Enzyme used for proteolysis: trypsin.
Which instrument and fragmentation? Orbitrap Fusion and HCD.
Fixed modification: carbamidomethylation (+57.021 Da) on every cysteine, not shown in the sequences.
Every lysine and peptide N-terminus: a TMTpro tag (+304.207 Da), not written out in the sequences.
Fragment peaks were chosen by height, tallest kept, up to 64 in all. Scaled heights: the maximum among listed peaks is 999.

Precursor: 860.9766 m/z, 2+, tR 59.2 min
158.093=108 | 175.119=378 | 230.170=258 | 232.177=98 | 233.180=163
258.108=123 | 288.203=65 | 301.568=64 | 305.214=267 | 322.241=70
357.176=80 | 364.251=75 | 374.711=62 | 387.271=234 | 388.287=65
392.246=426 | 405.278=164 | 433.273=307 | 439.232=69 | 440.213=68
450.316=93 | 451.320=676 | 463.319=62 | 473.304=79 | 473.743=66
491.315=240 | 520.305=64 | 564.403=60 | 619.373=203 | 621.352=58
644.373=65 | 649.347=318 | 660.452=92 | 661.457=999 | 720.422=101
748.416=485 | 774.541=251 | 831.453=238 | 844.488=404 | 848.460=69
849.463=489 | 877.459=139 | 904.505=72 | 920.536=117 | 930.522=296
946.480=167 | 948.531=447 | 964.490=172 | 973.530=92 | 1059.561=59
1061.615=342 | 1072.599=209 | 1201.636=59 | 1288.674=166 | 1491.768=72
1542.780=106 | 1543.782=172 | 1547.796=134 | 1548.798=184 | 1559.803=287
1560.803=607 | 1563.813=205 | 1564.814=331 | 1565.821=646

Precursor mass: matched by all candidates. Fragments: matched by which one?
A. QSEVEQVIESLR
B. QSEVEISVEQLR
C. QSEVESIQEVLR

C
b and y ions matched to peaks: 12 for A, 13 for B and 15 for C.

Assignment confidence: 99%
Marked peaks: b4 = 748.416, y7 = 844.488, y1 = 175.119, b3 = 649.347, b1 = 433.273, intact tag = 305.214, y3 = 387.271, y9 = 1072.599, b6 = 964.490, b6-H2O = 946.480, y11 = 1288.674, a1 = 405.278, b5 = 877.459, y1-NH3 = 158.093, a4 = 720.422, y8 = 973.530, internal-QEV = 357.176, y2 = 288.203, y5 = 644.373, b2 = 520.305, y10 = 1201.636, b7-H2O = 1059.561, a3 = 621.352
Probable co-eluting peptide: SVQETVLPIK, 2+, precursor 861.54. Ions: y1 = 451.320, b2 = 491.315, y2 = 564.403, b3 = 619.373, y3 = 661.457, y4 = 774.541, b5 = 849.463, b6 = 948.531, b7 = 1061.615